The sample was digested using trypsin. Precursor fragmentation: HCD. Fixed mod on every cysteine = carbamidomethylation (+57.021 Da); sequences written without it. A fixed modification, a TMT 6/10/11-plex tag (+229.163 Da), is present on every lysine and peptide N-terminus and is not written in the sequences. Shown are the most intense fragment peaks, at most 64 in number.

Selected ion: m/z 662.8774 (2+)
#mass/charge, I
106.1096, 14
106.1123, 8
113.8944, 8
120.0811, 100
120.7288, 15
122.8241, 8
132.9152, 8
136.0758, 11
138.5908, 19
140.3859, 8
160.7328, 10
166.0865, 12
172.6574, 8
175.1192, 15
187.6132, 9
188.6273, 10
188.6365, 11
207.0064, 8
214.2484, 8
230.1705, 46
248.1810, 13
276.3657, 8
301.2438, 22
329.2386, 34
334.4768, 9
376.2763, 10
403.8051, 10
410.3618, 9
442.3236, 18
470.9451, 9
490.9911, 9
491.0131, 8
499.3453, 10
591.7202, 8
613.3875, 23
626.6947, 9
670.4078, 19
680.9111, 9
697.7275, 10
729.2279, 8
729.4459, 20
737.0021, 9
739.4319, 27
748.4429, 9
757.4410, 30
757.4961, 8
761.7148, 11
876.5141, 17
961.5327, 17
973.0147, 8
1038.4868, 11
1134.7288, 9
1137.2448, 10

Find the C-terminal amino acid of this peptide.
F, phenylalanine.

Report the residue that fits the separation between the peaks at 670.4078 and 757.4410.
They sit 87.0332 apart, and that matches serine (S) (residue mass 87.0320).

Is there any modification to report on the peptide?
None.

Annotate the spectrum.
[(166.0865, "y1"), (329.2386, "b1"), (442.3236, "b2"), (499.3453, "b3"), (613.3875, "b4"), (670.4078, "b5"), (757.4410, "b6"), (961.5327, "b8"), (739.4319, "b6-H2O"), (301.2438, "a1"), (729.4459, "a6"), (120.0811, "imm F"), (230.1705, "whole tag")]

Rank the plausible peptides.
  VIGNGSFGVVF (99%)